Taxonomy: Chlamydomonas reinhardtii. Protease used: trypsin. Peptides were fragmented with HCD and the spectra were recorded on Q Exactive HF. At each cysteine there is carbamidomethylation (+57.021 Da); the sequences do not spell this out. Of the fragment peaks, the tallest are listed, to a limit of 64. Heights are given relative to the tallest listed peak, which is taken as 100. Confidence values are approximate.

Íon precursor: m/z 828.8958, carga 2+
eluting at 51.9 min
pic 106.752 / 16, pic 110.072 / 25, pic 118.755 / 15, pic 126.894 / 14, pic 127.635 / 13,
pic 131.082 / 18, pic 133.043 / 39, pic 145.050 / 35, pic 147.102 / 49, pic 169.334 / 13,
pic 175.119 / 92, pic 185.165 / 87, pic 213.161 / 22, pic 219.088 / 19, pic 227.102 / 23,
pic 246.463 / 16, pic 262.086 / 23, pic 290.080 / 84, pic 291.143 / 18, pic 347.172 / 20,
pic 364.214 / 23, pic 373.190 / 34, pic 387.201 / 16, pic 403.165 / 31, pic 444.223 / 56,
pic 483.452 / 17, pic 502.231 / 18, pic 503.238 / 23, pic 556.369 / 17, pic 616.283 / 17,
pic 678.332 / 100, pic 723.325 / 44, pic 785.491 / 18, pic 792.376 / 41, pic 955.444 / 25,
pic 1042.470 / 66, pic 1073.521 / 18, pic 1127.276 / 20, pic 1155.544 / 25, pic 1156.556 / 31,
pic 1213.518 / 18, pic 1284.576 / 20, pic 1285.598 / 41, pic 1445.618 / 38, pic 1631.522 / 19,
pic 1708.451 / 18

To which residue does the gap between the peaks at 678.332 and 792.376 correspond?
Here the gap is 114.044, a match for asparagine (N) with its residue mass of 114.043.

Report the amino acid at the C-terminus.
It is arginine (R).

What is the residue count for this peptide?
Peptide length = 14 residues.

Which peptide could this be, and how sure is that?
LVCELSYNPHGPDR - confident, 99%

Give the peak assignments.
y1: 175.119
y3: 387.201
y4: 444.223
y6: 678.332
y7: 792.376
y8: 955.444
y9: 1042.470
y10: 1155.544
y11: 1284.576
b2: 213.161
b3: 373.190
b4: 502.231
a2: 185.165
int(CE-28): 262.086
int(CE): 290.080
int(CEL): 403.165
immonium H: 110.072
immonium C(cam): 133.043
y10 isotope: 1156.556